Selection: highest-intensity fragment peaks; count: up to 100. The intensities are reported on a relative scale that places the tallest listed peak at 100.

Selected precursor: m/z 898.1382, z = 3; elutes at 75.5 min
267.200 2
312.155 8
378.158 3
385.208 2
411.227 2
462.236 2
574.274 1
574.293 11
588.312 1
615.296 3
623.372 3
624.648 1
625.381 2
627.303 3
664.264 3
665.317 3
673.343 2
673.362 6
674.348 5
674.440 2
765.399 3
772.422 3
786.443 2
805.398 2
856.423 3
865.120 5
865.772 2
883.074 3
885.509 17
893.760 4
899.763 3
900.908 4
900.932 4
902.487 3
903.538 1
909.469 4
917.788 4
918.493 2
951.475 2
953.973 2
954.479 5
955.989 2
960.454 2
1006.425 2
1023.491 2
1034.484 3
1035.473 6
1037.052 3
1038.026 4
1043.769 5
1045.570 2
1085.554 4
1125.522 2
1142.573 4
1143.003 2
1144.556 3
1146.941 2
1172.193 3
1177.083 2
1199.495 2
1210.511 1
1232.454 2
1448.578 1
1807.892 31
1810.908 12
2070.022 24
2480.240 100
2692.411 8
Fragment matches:
  1807.892 y16
  953.973 y17^2+ +V
  2070.022 y18 +Y
  1142.573 y20^2+ +DV
  2480.240 y22 +PV
  623.372 b6
  786.443 b7 +Y
  885.509 b8 +V
  312.155 int PVD
  385.208 int IVDG
  411.227 int PVDV
  665.317 int PGC(+57.02)PPR
  954.479 y17^2+ isotope
Putative peptide: VIPVDVYVPGC(+57.02)PPRPEQIVDGVMR (prob. 0.60)
Precursor neutral mass: 2691.393 Da

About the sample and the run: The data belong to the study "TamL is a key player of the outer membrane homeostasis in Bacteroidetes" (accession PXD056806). Species of origin: Flavobacterium johnsoniae. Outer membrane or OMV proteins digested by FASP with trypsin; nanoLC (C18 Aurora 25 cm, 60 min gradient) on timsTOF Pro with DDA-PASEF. Conditions of this sample: medium: CYE medium. Digestion of the proteins employed trypsin. Mass spectrometer: timsTOF Pro.